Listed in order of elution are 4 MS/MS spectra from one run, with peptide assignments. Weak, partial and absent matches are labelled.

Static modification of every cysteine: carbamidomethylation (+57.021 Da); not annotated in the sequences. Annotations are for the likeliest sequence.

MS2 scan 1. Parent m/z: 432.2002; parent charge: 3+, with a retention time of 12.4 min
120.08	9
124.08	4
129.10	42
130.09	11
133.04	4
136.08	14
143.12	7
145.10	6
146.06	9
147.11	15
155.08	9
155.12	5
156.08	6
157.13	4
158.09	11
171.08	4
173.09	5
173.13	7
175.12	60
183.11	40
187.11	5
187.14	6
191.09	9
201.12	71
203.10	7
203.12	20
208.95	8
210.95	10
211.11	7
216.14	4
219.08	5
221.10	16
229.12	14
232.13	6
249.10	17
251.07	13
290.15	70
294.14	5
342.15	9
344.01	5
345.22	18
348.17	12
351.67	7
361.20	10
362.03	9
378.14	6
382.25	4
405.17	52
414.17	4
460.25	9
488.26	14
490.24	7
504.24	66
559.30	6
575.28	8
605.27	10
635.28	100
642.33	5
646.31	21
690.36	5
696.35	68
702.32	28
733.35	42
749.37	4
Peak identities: y1 (175.12); y2 (361.20); y3 (490.24); y4 (605.27); y5 (702.32); y5 2+ (351.67); b2 (249.10); b3 (378.14); y1-NH3 (158.09); a2 (221.10)
Proposed peptide: [Gln->pyro-Glu]-QHESKPDEWR
Chance of being right: 0.70
Runners-up: anything else, 0.30

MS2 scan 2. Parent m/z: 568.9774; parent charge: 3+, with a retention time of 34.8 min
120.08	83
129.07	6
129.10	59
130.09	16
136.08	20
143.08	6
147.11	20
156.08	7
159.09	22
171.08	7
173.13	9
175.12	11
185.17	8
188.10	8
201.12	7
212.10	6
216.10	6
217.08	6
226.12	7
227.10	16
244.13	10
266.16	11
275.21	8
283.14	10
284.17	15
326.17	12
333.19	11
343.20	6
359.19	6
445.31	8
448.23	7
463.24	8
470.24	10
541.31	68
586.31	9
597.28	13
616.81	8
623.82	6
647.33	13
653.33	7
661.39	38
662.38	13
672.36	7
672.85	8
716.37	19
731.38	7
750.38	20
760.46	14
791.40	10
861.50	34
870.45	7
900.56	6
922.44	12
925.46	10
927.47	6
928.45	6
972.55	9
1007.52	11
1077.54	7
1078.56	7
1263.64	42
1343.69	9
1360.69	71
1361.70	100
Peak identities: y1 (147.11); y2 (275.21); y4 (445.31); y6 (661.39); y7 (760.46); y8 (861.50); b2 (244.13); b6 (716.37); y1-H2O (129.10); y1-NH3 (130.09); b2-H2O (226.12); b2-NH3 (227.10); b8-H2O (927.47); b8-NH3 (928.45); int. PEV (326.17); F immonium (120.08)
Proposed peptide: KDPEVFQTVSEGLKK
Chance of being right: 0.99
Modified residues: none
Theoretical neutral mass: 1703.9094 Da
Residues the ladder does not order: K1-D2, P3-F6, S10-E11, G12-L13

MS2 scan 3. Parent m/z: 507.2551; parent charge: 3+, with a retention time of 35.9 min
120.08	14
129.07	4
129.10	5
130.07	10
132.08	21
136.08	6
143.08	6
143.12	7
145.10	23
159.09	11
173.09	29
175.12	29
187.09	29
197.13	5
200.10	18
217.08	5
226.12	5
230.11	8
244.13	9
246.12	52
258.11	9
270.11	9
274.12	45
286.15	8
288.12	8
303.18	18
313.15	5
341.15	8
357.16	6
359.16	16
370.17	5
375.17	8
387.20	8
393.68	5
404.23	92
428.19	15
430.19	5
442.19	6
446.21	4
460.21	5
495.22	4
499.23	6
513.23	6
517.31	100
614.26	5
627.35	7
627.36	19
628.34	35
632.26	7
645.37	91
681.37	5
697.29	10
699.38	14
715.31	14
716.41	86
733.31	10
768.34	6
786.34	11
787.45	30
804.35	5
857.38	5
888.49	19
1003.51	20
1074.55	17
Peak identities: y1 (175.12); y2 (303.18); y3 (404.23); y4 (517.31); y5 (645.37); y6 (716.41); y7 (787.45); y8 (888.49); y9 (1003.51); y10 (1074.55); b2 (274.12); b3 (375.17); b4 (446.21); b6 (632.26); b7 (733.31); b8 (804.35); y2-NH3 (286.15); y3-NH3 (387.20); y5-H2O (627.36); y5-NH3 (628.34); y6-NH3 (699.38); b3-H2O (357.16); b4-H2O (428.19); b5-H2O (499.23); b6-H2O (614.26); b7-H2O (715.31); b8-H2O (786.34); b9-H2O (857.38); a2 (246.12); int. AA (143.08); int. TA-CO (145.10); int. TA (173.09); int. AQ (200.10); int. DT (217.08); int. TAA-H2O (226.12); int. TQ (230.11); int. TAA (244.13); int. AAD (258.11); int. ADT-H2O (270.11); int. ADT (288.12); int. TAAD (359.16); W immonium (159.09)
Proposed peptide: SWTAADTAAQITQR
Chance of being right: 0.99
Modified residues: none
Theoretical neutral mass: 1518.7427 Da
Residues the ladder does not order: S1-W2

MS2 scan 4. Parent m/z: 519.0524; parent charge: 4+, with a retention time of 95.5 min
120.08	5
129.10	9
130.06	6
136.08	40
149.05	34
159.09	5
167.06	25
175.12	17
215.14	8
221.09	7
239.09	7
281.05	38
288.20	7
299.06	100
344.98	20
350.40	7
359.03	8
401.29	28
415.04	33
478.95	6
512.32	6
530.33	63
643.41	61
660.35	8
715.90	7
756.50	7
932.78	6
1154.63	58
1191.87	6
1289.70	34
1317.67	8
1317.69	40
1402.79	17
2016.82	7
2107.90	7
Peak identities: y1 (175.12); y2 (288.20); y3 (401.29); y4 (530.33); y5 (643.41); y6 (756.50); b9 (1154.63); b10 (1317.69); b11 2+ (715.90); y4-H2O (512.32); a10 (1289.70); Y immonium (136.08); W immonium (159.09)
Proposed peptide: KDNVIRLWEYLLELLR
Chance of being right: 0.90
Modified residues: none
Theoretical neutral mass: 2072.1782 Da
Residues the ladder does not order: K1-E9

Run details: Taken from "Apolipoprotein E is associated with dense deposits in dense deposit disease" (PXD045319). Material from Homo sapiens was analysed. The sample: material: laser-microdissected glomeruli (FFPE kidney biopsy). The sample was digested using trypsin.